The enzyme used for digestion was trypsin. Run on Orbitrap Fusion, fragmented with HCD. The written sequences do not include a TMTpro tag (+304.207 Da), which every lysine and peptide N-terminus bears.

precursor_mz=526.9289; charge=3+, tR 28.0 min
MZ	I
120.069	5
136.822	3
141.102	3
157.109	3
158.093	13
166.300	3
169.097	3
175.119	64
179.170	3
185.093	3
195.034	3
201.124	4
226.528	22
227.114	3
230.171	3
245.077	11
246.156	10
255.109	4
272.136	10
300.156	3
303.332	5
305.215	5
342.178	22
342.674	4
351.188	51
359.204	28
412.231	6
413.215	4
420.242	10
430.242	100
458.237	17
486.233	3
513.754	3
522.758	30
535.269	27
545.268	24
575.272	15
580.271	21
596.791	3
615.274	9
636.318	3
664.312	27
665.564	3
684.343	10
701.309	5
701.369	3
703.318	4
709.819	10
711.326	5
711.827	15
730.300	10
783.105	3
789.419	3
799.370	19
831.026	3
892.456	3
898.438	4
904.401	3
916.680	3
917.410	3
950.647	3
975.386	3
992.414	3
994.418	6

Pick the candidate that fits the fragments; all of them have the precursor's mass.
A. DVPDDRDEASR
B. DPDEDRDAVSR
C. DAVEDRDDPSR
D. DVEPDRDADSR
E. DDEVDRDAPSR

Choice E (DDEVDRDAPSR).

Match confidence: confident
Fragment assignments:
  430.242 y4
  175.119 y1
  351.188 y6 2+
  522.758 y9 2+
  359.204 y3
  664.312 b3
  535.269 b2
  545.268 y5
  342.178 y3-NH3
  580.271 y10 2+
  799.370 y7-NH3
  458.237 y8 2+
  575.272 b7 2+
  158.093 y1-NH3
  245.077 internal DE
  420.242 b1
  684.343 y6-NH3
  272.136 internal DR
  412.231 y4-H2O
  305.215 whole tag
  898.438 y8-NH3
  413.215 y4-NH3
  342.674 y6-NH3 2+
  169.097 internal AP
  636.318 a3
  701.369 y6
  157.109 y1-H2O
  141.102 internal AP-CO
  185.093 internal PS
  486.233 internal VDRD
  513.754 y9-H2O 2+